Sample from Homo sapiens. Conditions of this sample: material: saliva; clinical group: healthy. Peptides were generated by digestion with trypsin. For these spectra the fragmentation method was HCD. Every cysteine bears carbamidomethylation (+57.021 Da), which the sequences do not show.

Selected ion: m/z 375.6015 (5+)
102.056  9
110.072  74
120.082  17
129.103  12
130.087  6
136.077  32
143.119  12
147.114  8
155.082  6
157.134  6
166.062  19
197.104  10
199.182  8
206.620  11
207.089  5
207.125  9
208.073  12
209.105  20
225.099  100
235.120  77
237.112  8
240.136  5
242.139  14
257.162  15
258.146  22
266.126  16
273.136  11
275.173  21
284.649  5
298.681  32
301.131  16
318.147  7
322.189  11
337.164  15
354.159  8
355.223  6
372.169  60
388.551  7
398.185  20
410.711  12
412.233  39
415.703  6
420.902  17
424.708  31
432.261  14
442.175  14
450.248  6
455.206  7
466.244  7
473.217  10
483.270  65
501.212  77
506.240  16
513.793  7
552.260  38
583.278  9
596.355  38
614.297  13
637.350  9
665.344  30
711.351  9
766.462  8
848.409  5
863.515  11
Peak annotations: y1 (147.11), y2 (275.17), y3 (412.23), y3++ (206.62), y4 (483.27), y4++ (242.14), y5 (596.36), y5++ (298.68), y6++ (355.22), y7 (766.46), y8 (863.52), y8++ (432.26), y9++ (513.79), y10+++ (388.55), y11+++ (420.90), b2 (225.10), b3 (372.17), b4 (501.21), b5 (614.30), b6 (711.35), b7 (848.41), b7++ (424.71), b8++ (506.24), b10++ (583.28), y1-H2O (129.10), y1-NH3 (130.09), y2-H2O (257.16), y2-NH3 (258.15), y4-NH3 (466.24), b2-H2O (207.09), b3-H2O (354.16), b7-H2O++ (415.70), a2 (197.10), a4 (473.22), internal-PG (155.08), internal-PH-CO (207.13), internal-AH (209.11), internal-PH (235.12), internal-HQ (266.13), internal-HY-CO (273.14), internal-HY (301.13), internal-YPG (318.15), internal-LAH (322.19), internal-AHQ (337.16), internal-PHY (398.19), internal-LAHQ (450.25), internal-HYPG (455.21), internal-PHYPG (552.26), internal-PHYPGL (665.34), E immonium (102.06), H immonium (110.07), F immonium (120.08), Y immonium (136.08)
Best candidate: SHFELPHYPGLLAHQK
Estimated probability: 0.99
PTMs: none; Bond coverage: 14 of 15; Protein: Mucin-7 (MUC7, Q8TAX7); Protein positions: 41-56; Organism: Homo sapiens; Precursor neutral mass: 1872.971 Da; Order not fixed by the main ion series: S1-H2